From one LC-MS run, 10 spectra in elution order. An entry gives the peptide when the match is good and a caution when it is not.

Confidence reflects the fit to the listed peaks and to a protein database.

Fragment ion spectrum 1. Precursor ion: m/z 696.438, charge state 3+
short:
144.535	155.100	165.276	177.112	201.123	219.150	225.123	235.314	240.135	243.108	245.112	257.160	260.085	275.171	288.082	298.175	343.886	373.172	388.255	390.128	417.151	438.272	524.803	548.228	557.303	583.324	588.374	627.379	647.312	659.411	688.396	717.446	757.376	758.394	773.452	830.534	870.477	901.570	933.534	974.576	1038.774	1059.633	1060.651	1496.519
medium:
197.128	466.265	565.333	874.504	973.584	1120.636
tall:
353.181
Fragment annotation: no ion series assigned
Possible peptides: unidentified
Neutral mass: 2086.292 Da

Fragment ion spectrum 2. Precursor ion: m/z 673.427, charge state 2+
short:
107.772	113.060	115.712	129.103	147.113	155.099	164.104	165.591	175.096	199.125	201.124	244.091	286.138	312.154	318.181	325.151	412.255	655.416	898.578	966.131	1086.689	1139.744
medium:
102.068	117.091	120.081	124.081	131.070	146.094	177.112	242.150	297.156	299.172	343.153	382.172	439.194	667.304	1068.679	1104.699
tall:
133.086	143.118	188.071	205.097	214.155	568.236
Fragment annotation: no ion series assigned
Possible peptides: none found
Neutral mass: 1344.839 Da

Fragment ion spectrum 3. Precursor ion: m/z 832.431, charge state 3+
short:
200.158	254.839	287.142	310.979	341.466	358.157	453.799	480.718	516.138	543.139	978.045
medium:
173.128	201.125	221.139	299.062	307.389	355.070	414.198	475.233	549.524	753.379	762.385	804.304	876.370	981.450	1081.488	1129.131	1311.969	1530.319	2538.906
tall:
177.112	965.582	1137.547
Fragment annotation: no ion series assigned
Possible peptides: unassigned
Neutral mass: 2494.271 Da

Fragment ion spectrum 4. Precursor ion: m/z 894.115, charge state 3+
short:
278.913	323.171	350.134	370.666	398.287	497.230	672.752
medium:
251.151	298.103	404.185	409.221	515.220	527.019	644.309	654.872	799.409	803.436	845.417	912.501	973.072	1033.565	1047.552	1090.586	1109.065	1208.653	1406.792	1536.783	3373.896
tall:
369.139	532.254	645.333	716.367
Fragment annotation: no ion series assigned
Possible peptides: no peptide assigned
Neutral mass: 2679.323 Da

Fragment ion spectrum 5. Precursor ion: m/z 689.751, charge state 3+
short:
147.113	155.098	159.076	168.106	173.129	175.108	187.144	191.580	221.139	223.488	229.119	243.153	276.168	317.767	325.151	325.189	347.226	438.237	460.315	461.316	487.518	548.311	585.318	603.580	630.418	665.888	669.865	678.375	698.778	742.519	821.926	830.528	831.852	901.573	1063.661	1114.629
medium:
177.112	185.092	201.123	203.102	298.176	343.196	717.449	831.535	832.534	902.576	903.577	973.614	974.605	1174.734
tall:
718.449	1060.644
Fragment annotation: no ion series assigned
Possible peptides: unidentified
Neutral mass: 2066.231 Da

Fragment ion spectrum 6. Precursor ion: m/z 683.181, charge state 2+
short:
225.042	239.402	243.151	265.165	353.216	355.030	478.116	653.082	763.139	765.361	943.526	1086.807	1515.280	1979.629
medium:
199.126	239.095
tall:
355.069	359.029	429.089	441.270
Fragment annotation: no ion series assigned
Possible peptides: unknown
Neutral mass: 1364.347 Da

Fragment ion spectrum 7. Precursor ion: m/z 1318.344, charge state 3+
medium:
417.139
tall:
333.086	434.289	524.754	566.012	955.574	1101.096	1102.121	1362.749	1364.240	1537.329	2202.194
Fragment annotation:
| m/z | ion |
|---|---|
| 955.574 | y9 |
| 1101.096 | y21 2+ |
| 1362.749 | y26 2+ |
| 333.086 | b3 |
Possible peptides: {"GC[+57.0215]DYATDVLSFPLEAIPHTPLGSVVINMPLAQTNALK": 0.60}
Neutral mass: 3952.010 Da

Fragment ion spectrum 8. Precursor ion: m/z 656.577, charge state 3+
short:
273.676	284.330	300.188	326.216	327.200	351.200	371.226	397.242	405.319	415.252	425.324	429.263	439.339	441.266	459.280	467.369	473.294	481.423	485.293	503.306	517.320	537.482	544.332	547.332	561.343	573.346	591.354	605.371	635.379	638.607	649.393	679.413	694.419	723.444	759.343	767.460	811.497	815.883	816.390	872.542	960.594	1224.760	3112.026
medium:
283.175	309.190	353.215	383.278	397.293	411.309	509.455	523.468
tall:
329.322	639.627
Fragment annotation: no ion series assigned
Possible peptides: none found
Neutral mass: 1966.709 Da

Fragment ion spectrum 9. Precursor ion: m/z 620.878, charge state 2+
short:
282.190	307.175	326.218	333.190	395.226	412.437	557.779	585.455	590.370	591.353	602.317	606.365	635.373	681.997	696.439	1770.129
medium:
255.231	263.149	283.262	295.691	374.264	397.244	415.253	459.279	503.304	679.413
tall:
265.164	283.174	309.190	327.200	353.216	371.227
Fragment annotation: no ion series assigned
Possible peptides: unassigned
Neutral mass: 1239.741 Da

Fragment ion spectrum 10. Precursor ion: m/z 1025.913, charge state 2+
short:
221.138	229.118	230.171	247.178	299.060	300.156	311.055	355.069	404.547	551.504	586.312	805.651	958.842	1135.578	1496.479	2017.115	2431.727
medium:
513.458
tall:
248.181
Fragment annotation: no ion series assigned
Possible peptides: not identified
Neutral mass: 2049.811 Da

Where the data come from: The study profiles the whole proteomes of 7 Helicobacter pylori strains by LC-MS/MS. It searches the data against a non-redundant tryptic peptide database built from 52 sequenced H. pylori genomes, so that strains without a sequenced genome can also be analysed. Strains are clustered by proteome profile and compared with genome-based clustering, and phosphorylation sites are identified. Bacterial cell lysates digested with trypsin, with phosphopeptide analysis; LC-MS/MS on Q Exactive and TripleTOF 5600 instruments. The sample: organism: Helicobacter pylori. The digestion used trypsin.